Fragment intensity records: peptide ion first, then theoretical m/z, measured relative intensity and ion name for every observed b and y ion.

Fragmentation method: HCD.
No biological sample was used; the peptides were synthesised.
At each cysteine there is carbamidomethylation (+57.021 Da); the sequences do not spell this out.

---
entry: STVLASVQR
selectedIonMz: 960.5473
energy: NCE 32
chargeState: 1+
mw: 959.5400
peak_list:
  175.119: 999  # y1
  288.155: 353  # b3
  401.239: 389  # b4
  402.246: 155  # y3
  489.278: 125  # y4
  559.309: 234  # b6

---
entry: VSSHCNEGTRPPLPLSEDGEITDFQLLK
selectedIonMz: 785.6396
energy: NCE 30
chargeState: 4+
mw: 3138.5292
peak_list:
  147.113: 190  # y1
  187.108: 51  # b2
  187.144: 62  # y3++
  260.197: 108  # y2
  373.281: 110  # y3
  411.199: 66  # b4
  501.340: 75  # y4
  564.746: 63  # b10++
  571.229: 50  # b5
  613.273: 46  # b11++
  648.408: 213  # y5
  661.799: 56  # b12++
  685.272: 32  # b6
  704.354: 221  # y12++
  718.341: 999  # b13++
  759.359: 42  # b21+++
  763.435: 284  # y6
  766.867: 94  # b14++
  823.409: 409  # b15++
  864.483: 793  # y7
  866.925: 142  # b16++
  931.447: 135  # b17++
  977.567: 302  # y8
  988.960: 132  # b18++
  1017.471: 255  # b19++
  1081.992: 404  # b20++
  1128.485: 115  # b10
  1163.618: 70  # y21++
  1163.631: 70  # y10
  1246.572: 32  # b23++
  1278.658: 52  # y11
  1435.675: 75  # b13

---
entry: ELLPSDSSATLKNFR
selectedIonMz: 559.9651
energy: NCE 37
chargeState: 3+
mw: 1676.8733
peak_list:
  175.119: 134  # y1
  243.134: 943  # b2
  282.666: 25  # y4++
  322.187: 116  # y2
  339.208: 30  # y5++
  356.218: 36  # b3
  389.732: 68  # y6++
  425.251: 78  # y7++
  436.230: 407  # y3
  468.767: 110  # y8++
  512.283: 389  # y9++
  564.325: 561  # y4
  569.796: 301  # y10++
  613.312: 837  # y11++
  661.839: 999  # y12++
  677.409: 396  # y5
  718.381: 74  # y13++
  778.457: 648  # y6
  849.494: 447  # y7
  936.526: 425  # y8
  1023.558: 432  # y9
  1138.585: 283  # y10
  1225.617: 439  # y11
  1322.670: 18  # y12

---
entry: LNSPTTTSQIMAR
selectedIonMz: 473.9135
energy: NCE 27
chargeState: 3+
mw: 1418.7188
peak_list:
  175.119: 134  # y1
  228.134: 269  # b2
  245.644: 88  # y4++
  246.156: 160  # y2
  377.197: 999  # y3
  490.281: 972  # y4
  618.339: 360  # y5
  705.371: 254  # y6
  806.419: 43  # y7
  930.453: 48  # b9

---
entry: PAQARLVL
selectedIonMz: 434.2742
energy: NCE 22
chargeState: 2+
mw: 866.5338
peak_list:
  132.102: 107  # y1
  169.097: 368  # b2
  231.170: 48  # y2
  262.651: 24  # b5++
  297.156: 143  # b3
  319.193: 215  # b6++
  344.254: 6  # y3
  350.229: 33  # y6++
  368.193: 23  # b4
  368.727: 999  # b7++
  385.748: 15  # y7++
  500.355: 49  # y4
  524.294: 31  # b5
  571.393: 238  # y5
  637.378: 115  # b6
  699.451: 609  # y6
  736.446: 124  # b7
  770.488: 388  # y7

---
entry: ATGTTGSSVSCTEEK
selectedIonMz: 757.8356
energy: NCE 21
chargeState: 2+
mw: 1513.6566
peak_list:
  147.113: 134  # y1
  173.092: 147  # b2
  276.155: 125  # y2
  331.161: 383  # b4
  405.198: 90  # y3
  432.209: 231  # b5
  489.230: 85  # b6
  506.246: 152  # y4
  576.262: 113  # b7
  592.759: 126  # y11++
  643.282: 218  # y12++
  663.294: 155  # b8
  666.276: 234  # y5
  671.793: 764  # y13++
  722.317: 235  # y14++
  753.308: 999  # y6
  762.363: 233  # b9
  852.377: 370  # y7
  939.409: 545  # y8
  1026.441: 400  # y9
  1083.462: 961  # y10
  1184.510: 648  # y11
  1239.516: 67  # b13
  1342.579: 179  # y13

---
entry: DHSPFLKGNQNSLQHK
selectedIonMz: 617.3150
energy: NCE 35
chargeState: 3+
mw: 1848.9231
peak_list:
  147.113: 164  # y1
  253.093: 999  # b2
  284.172: 161  # y2
  340.125: 290  # b3
  412.230: 47  # y3
  513.260: 26  # y9++
  525.314: 36  # y4
  577.307: 56  # y10++
  584.246: 41  # b5
  612.346: 78  # y5
  633.849: 67  # y11++
  663.315: 16  # b12++
  697.330: 39  # b6
  707.383: 36  # y12++
  726.389: 85  # y6
  755.910: 207  # y13++
  799.426: 122  # y14++
  825.425: 13  # b7
  854.448: 36  # y7
  968.491: 27  # y8
  1025.512: 156  # y9
  1153.607: 68  # y10

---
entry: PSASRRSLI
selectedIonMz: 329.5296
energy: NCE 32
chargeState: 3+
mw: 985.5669
peak_list:
  132.102: 125  # y1
  185.092: 18  # b2
  245.186: 19  # y2
  366.230: 35  # y6++
  371.701: 20  # b7++
  401.748: 126  # y7++
  428.243: 16  # b8++
  445.264: 999  # y8++
  488.319: 37  # y4
  655.363: 11  # b6
  742.395: 32  # b7

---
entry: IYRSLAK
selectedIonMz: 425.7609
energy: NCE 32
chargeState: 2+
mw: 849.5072
peak_list:
  147.113: 999  # y1
  218.150: 251  # y2
  260.648: 16  # b4++
  277.155: 42  # b2
  331.234: 20  # y3
  369.219: 105  # y6++
  418.266: 49  # y4
  433.256: 128  # b3
  520.288: 245  # b4
  574.367: 252  # y5
  633.372: 632  # b5
  737.430: 809  # y6

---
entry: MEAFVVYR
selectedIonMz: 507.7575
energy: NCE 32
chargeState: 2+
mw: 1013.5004
peak_list:
  175.119: 146  # y1
  261.090: 491  # b2
  268.663: 4  # y4++
  332.127: 211  # b3
  338.182: 77  # y2
  342.197: 8  # y5++
  437.251: 218  # y3
  479.196: 13  # b4
  536.319: 349  # y4
  683.388: 405  # y5
  754.425: 999  # y6
  883.467: 370  # y7

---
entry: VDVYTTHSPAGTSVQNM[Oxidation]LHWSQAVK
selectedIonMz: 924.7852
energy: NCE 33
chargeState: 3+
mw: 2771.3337
peak_list:
  147.113: 883  # y1
  215.103: 605  # b2
  246.181: 507  # y2
  314.171: 715  # b3
  317.218: 352  # y3
  532.309: 664  # y5
  615.308: 209  # y10++
  679.330: 171  # b6
  718.388: 760  # y6
  816.389: 145  # b7
  855.447: 844  # y7
  903.421: 999  # b8
  935.467: 411  # y17++
  968.531: 372  # y8
  978.983: 162  # y18++
  1229.580: 351  # b12
  1229.609: 351  # y10
  1316.612: 153  # b13
  1357.668: 192  # y11

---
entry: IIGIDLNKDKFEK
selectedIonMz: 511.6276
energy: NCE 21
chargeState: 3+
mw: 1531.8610
peak_list:
  147.113: 7  # y1
  227.175: 264  # b2
  276.155: 3  # y2
  276.163: 3  # y4++
  284.197: 11  # b3
  333.676: 1  # y5++
  397.281: 3  # b4
  397.724: 1  # y6++
  423.224: 3  # y3
  454.745: 1  # y7++
  491.782: 1  # b9++
  511.287: 40  # y8++
  551.319: 5  # y4
  555.830: 1  # b10++
  568.801: 25  # y9++
  625.343: 15  # y10++
  653.854: 999  # y11++
  666.346: 2  # y5
  693.885: 3  # b12++
  710.396: 159  # y12++
  794.441: 1  # y6
  908.484: 1  # y7
  1136.595: 1  # y9

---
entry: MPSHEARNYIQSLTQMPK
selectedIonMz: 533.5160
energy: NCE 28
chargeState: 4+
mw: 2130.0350
peak_list:
  147.113: 117  # y1
  244.166: 431  # y2
  302.660: 46  # y5++
  362.831: 27  # b9+++
  375.206: 202  # y3
  443.212: 130  # b11+++
  503.265: 200  # y4
  543.743: 782  # b9++
  586.286: 196  # b15+++
  600.285: 974  # b10++
  604.312: 999  # y5
  664.314: 414  # b11++
  667.339: 249  # y17+++
  707.830: 460  # b12++
  717.396: 193  # y6
  804.428: 426  # y7
  932.487: 93  # y8

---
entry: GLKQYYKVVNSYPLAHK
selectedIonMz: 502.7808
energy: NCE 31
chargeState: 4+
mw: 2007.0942
peak_list:
  147.113: 54  # y1
  171.113: 36  # b2
  283.176: 254  # y5++
  284.172: 175  # y2
  299.208: 25  # b3
  355.209: 158  # y3
  364.708: 11  # y6++
  377.200: 5  # b6++
  398.561: 13  # b10+++
  419.243: 123  # y11+++
  427.266: 57  # b4
  427.571: 20  # b11+++
  468.293: 122  # y4
  490.782: 41  # b8++
  540.316: 59  # b9++
  565.346: 999  # y5
  590.330: 70  # b5
  597.338: 104  # b10++
  613.337: 15  # y15+++
  628.362: 11  # y11++
  640.854: 163  # b11++
  722.385: 15  # b12++
  728.409: 14  # y6
  753.393: 68  # b6
  815.441: 9  # y7
  855.454: 8  # y14++
  881.488: 14  # b7
  929.484: 5  # y8
  980.556: 13  # b8
  1079.625: 6  # b9